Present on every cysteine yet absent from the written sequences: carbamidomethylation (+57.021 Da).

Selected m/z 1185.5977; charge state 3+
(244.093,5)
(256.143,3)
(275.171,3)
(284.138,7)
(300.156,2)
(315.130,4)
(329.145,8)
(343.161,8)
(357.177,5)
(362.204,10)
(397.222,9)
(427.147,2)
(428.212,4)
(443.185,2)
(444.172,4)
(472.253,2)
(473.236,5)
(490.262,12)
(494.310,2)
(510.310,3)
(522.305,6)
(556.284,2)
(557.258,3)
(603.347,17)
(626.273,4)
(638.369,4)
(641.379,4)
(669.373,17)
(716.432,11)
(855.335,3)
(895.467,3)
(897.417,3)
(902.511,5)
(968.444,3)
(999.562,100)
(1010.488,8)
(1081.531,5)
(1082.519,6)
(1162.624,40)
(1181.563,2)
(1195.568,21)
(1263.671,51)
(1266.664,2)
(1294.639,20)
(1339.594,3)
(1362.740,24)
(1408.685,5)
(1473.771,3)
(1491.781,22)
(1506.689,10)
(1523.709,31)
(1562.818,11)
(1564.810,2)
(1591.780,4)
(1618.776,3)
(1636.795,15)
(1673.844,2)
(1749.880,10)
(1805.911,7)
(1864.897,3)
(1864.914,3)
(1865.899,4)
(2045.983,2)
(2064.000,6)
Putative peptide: LASLHFPEDANVNDILDQAEVTYPWLLQSGAK
Assignment confidence: near certain, 99%
Chemical formula: C161H244N40O51; Theoretical neutral mass: 3553.7729 Da; Precursor mass error: -0.5 ppm; Matched intensity: 92%; Cleavages seen: 24 of 31; Neutral mass: 3553.771 Da
Peaks accounted for: 244.09 -> internal-DQ; 256.14 -> internal-PW-CO; 275.17 -> y3+; 284.14 -> internal-PW; 300.16 -> internal-AEV; 315.13 -> internal-DQA; 329.15 -> internal-VND; 343.16 -> internal-NDI; 357.18 -> internal-LDQ; 362.20 -> y4+; 397.22 -> internal-PWL; 428.21 -> internal-LDQA; 443.19 -> internal-NVND; 444.17 -> internal-DQAE; 472.25 -> y5-H2O+; 473.24 -> y5-NH3+; 490.26 -> y5+; 494.31 -> a5+; 510.31 -> internal-PWLL; 522.31 -> b5+; 603.35 -> y6+; 638.37 -> internal-PWLLQ; 641.38 -> a6+; 669.37 -> b6+; 716.43 -> y7+; 895.47 -> b8+; 902.51 -> y8+; 999.56 -> y9+; 1010.49 -> b9+; 1081.53 -> b10+; 1162.62 -> y10+; 1195.57 -> b11+; 1263.67 -> y11+; 1294.64 -> b12+; 1362.74 -> y12+; 1408.69 -> b13+; 1473.77 -> y13-H2O+; 1491.78 -> y13+; 1506.69 -> b14-NH3+; 1523.71 -> b14+; 1562.82 -> y14+; 1618.78 -> b15-H2O+; 1636.80 -> b15+; 1673.84 -> y15-NH3+; 1749.88 -> b16+; 1805.91 -> y16+; 1864.91 -> b17+; 2045.98 -> b19-H2O+; 2064.00 -> b19+

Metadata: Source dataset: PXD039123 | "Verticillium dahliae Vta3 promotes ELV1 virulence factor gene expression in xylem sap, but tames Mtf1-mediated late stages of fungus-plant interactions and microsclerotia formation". The sample derives from Verticillium dahliae JR2. The peptides come from proteins digested with trypsin. What were the spectra measured on? Q Exactive HF. Multiply charged fragments may be listed at their singly charged m/z, since the data were charge-deconvoluted.